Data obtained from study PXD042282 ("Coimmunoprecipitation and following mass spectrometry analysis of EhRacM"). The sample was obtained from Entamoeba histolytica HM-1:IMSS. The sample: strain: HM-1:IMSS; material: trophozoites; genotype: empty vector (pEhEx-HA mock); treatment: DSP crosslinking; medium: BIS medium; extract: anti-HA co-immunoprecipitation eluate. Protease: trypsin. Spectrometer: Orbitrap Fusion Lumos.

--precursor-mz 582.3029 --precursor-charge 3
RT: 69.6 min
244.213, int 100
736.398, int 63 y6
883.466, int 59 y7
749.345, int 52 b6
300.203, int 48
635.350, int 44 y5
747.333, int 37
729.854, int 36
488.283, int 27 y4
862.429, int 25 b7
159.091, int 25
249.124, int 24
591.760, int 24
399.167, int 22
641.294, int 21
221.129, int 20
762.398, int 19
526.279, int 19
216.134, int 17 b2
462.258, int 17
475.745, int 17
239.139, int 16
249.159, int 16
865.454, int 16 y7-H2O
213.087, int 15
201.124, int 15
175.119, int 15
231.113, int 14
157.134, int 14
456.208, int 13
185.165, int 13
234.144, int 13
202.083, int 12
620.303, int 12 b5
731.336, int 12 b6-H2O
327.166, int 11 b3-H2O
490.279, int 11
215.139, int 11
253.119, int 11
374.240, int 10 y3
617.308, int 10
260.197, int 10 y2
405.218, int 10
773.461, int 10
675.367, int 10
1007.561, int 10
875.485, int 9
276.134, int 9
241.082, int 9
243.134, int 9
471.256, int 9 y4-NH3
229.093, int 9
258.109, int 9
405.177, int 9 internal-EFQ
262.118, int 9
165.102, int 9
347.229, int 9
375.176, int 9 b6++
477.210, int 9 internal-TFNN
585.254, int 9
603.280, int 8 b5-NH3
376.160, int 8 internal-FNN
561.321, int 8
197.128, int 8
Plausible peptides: {"SKEFQEIFTFNNIK": 0.99}
Modifications: none; Molecular formula: C81H121N19O24; Intensity explained: 35%; Bonds covered: 9 of 13; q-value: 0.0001; Protein match: Uncharacterized protein (EHI_013190, C4LX85); Protein positions: 203-216; Measured neutral mass: 1743.887 Da; Stretches of unproven order: S1-K2, E3-Q5, I13-K14